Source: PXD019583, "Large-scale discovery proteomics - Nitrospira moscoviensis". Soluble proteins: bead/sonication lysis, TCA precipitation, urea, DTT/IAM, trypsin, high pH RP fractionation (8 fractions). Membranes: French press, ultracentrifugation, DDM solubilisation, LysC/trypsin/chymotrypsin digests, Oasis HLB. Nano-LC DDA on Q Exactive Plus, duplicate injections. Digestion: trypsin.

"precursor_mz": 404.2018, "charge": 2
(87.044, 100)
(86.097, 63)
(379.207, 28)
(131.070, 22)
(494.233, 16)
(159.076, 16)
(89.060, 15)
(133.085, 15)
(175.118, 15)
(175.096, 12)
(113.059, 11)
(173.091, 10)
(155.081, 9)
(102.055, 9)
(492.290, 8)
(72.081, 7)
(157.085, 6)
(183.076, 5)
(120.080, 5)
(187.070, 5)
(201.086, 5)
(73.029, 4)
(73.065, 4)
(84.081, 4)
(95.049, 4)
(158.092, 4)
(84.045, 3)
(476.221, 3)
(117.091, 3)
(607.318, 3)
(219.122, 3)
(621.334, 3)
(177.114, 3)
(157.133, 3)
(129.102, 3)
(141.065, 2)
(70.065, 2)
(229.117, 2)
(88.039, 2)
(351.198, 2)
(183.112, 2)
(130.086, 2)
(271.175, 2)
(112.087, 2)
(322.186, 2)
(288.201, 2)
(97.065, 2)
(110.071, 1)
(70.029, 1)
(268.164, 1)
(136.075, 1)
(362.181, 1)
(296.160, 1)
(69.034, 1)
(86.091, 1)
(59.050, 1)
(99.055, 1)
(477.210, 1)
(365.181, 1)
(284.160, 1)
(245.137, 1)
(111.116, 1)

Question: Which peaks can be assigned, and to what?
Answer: 175.118: y1 +R | 322.186: y2 +F | 379.207: y3 +G | 494.233: y4 +D | 607.318: y5 +L | 201.086: b2 +EA | 158.092: y1-NH3 | 362.181: y3-NH3 | 476.221: y4-H2O | 477.210: y4-NH3 | 183.076: b2-H2O | 296.160: b3-H2O | 102.055: a1 | 173.091: a2 | 84.045: immonium E-H2O | 86.097: immonium L/I | 88.039: immonium D | 112.087: immonium R-NH3 | 120.080: immonium F

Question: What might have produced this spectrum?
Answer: {"EALDGFR": 0.99}

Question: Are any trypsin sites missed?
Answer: It has none.

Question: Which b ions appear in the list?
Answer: b2.

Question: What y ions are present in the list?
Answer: y1, y2, y3, y4 and y5.

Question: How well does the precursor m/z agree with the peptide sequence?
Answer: Computed m/z 404.2034, giving -4.0 ppm error.